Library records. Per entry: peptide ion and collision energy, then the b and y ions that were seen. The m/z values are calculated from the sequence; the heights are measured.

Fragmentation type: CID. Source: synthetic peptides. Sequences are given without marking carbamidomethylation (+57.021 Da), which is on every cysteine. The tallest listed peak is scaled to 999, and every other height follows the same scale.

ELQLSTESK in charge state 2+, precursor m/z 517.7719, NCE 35
picco 234.145: 80 = y2
picco 243.134: 50 = b2
picco 276.137: 20 = y5++
picco 363.187: 90 = y3
picco 371.193: 70 = b3
picco 396.709: 170 = y7++
picco 453.251: 30 = y8++
picco 464.235: 350 = y4
picco 484.277: 50 = b4
picco 551.267: 999 = y5
picco 571.309: 30 = b5
picco 664.351: 500 = y6
picco 792.410: 180 = y7
picco 801.399: 20 = b7
picco 888.431: 30 = b8
picco 905.494: 30 = y8

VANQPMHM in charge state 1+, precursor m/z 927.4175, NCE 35
picco 287.117: 90 = y2
picco 413.214: 50 = b4
picco 418.158: 20 = y3
picco 510.267: 40 = b5
picco 515.211: 809 = y4
picco 641.308: 100 = b6
picco 643.269: 50 = y5
picco 757.312: 300 = y6
picco 778.366: 999 = b7
picco 828.349: 50 = y7

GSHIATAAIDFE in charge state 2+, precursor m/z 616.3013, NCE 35
picco 295.129: 230 = y2
picco 395.204: 20 = b4
picco 410.156: 290 = y3
picco 411.727: 70 = b9++
picco 466.241: 70 = b5
picco 469.241: 210 = b10++
picco 523.240: 200 = y4
picco 542.775: 559 = b11++
picco 544.275: 20 = y10++
picco 567.289: 80 = b6
picco 587.791: 20 = y11++
picco 594.277: 140 = y5
picco 638.326: 130 = b7
picco 665.314: 60 = y6
picco 709.363: 370 = b8
picco 766.362: 60 = y7
picco 822.447: 999 = b9
picco 837.399: 30 = y8
picco 937.474: 569 = b10
picco 1084.542: 170 = b11

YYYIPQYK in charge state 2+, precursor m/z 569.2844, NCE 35
picco 310.176: 20 = y2
picco 327.134: 320 = b2
picco 487.753: 10 = y7++
picco 490.197: 230 = b3
picco 535.287: 420 = y4
picco 603.281: 140 = b4
picco 648.372: 190 = y5
picco 811.435: 999 = y6
picco 828.393: 10 = b6
picco 974.498: 30 = y7
picco 991.456: 20 = b7

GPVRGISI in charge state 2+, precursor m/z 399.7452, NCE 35
picco 132.102: 150 = y1
picco 155.081: 50 = b2
picco 219.134: 669 = y2
picco 254.150: 20 = b3
picco 290.682: 20 = b6++
picco 332.218: 10 = y3
picco 334.198: 110 = b7++
picco 371.235: 80 = y7++
picco 389.239: 30 = y4
picco 410.251: 110 = b4
picco 467.272: 20 = b5
picco 545.341: 90 = y5
picco 580.357: 999 = b6
picco 644.409: 80 = y6
picco 667.389: 420 = b7